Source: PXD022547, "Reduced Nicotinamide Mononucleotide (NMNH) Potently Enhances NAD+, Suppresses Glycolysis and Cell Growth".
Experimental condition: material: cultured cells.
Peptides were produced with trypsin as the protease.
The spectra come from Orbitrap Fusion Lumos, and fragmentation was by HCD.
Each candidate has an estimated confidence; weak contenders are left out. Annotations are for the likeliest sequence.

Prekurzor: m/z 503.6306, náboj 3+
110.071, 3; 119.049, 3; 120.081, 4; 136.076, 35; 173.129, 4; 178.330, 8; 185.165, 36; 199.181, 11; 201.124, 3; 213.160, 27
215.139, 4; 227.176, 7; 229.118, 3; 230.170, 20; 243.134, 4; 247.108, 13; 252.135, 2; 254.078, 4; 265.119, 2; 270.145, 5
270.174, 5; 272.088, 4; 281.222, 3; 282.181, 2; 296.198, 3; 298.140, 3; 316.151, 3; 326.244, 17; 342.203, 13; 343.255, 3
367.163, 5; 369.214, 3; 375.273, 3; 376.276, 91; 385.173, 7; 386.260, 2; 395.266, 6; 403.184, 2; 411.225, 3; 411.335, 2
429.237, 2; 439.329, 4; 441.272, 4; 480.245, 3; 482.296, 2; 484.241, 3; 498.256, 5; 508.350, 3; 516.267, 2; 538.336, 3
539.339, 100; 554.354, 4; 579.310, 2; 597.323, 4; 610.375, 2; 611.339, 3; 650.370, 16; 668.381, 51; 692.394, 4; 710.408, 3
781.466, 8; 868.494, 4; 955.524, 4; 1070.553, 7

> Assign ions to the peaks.
y1 +K[TMT6plex]	376.276
y2 +Y	539.339
y2(2+)	270.174
y3 +E	668.381
y4 +L	781.466
y5 +S	868.494
y6 +S	955.524
y7 +D	1070.553
b2 +IV	213.160
b3 +L	326.244
b4 +L	439.329
b5 +D	554.354
y3-H2O	650.370
b7-H2O	710.408
a2	185.165
a4	411.335
int. SL-CO	173.129
int. LL-CO	199.181
int. SL	201.124
int. LE-CO	215.139
int. LL	227.176
int. LD	229.118
int. LE	243.134
int. LDS-H2O	298.140
int. LDS	316.151
int. LLD	342.203
int. LDSS	403.184
int. LLDS	429.237
int. VLLD	441.272
imm Y	136.076
intact tag	230.170

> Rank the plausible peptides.
1. IVLLDSSLEYK[TMT6plex] [99%]

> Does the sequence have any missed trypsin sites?
No site was missed.

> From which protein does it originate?
T-complex protein 1 subunit gamma (CCT3, P49368), residues 238 to 248.

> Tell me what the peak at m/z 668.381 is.
m/z 668.381 is identified as y3, representing the last 3 residues (EYK), charge 1+.